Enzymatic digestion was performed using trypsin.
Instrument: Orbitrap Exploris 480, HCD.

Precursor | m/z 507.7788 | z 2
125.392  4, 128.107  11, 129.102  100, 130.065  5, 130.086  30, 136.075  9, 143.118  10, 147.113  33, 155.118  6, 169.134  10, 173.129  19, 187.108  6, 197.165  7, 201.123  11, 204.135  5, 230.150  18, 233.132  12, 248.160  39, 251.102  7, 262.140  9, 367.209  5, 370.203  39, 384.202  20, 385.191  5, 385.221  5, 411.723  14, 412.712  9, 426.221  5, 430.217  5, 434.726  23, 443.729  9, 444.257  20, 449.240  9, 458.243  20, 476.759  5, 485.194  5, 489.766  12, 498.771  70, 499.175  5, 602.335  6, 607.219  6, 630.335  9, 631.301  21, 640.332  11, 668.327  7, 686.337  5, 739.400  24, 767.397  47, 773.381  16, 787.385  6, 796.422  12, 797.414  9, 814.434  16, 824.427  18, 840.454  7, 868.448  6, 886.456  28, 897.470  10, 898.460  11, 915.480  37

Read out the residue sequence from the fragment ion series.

The precursor is at m/z 507.7788, its charge is 2+, and its neutral mass is 1013.543 Da.

y series, read from the C-terminus, starting from water plus a proton (19.018):
y1 147.113: +128.095 = K
y2 248.160: +101.047 = T
y3 385.221: +137.061 = H
y? 814.434: +429.213 = a gap that this step does not resolve
y? 915.480: +101.046 = T
Mass difference, last y ion to MH+: 99.07 = V

For the b series, read from the N-terminus and start from a proton (1.007):
b2 201.123: +200.116 = a gap, perhaps L/I + S, or T + V
b4 444.257: +243.134 = a gap, perhaps D + K, or R + S
b5 630.335: +186.078 = W
b6 767.397: +137.062 = H
b7 868.448: +101.051 = T
Remainder from the last b ion to MH+ minus water: 128.09 = K

The steps fix VT[gap 243.134]WHTK, where a mass stands for residues that they leave open.

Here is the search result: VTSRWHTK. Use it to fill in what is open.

243.134: SR, 243.133 by calculation
The peptide's calculated mass is 1013.541 Da.

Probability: 0.99
What each peak is:
* 129.10 = y1-H2O
* 498.77 = precursor-H2O(2+)
* 767.40 = b6
* 248.16 = y2
* 915.48 = y7
* 147.11 = y1
* 130.09 = y1-NH3
* 739.40 = a6
* 434.73 = b7(2+)
* 444.26 = b4
* 458.24 = y7(2+)
* 384.20 = b6(2+)
* 173.13 = a2
* 230.15 = y2-H2O
* 814.43 = y6
* 796.42 = y6-H2O
* 201.12 = b2
* 898.46 = y7-NH3
* 897.47 = y7-H2O
* 630.34 = b5
* 797.41 = y6-NH3
* 449.24 = y7-H2O(2+)
* 840.45 = a7
* 868.45 = b7
* 367.21 = y3-H2O
* 385.22 = y3